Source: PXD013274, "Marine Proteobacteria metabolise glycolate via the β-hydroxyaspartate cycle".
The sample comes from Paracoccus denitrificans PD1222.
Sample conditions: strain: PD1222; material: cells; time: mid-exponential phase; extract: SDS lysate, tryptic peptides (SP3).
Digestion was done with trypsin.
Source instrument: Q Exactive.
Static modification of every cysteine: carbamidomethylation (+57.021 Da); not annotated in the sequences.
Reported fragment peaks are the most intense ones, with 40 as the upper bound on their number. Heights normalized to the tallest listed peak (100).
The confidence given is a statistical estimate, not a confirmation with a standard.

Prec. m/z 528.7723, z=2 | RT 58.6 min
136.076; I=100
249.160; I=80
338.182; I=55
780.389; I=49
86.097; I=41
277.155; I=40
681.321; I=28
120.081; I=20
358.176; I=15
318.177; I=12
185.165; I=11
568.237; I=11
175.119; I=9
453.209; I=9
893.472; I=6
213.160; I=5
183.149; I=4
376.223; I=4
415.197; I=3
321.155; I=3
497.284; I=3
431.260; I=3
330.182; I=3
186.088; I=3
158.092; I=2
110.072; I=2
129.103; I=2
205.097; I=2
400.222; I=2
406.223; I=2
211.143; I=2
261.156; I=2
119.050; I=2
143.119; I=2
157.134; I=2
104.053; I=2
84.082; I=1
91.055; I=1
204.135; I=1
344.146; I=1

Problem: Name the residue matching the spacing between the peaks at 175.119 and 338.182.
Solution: A gap of 163.063 fits tyrosine (Y), residue mass 163.063.

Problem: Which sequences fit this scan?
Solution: {"YLVLDDYR": "almost certain"}

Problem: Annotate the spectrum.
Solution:
| m/z | ion |
|---|---|
| 86.097 | imm L/I |
| 136.076 | imm Y |
| 158.092 | y1-NH3 |
| 175.119 | y1 |
| 185.165 | int. LV-CO |
| 213.160 | int. LV |
| 249.160 | a2 |
| 277.155 | b2 |
| 321.155 | y2-NH3 |
| 338.182 | y2 |
| 344.146 | int. LDD |
| 376.223 | b3 |
| 453.209 | y3 |
| 568.237 | y4 |
| 681.321 | y5 |
| 780.389 | y6 |
| 893.472 | y7 |

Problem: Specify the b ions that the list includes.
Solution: b2 and b3.

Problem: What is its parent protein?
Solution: Flagellin modification protein FlmD (Pden_0088, A1AY61), residues 86 to 93.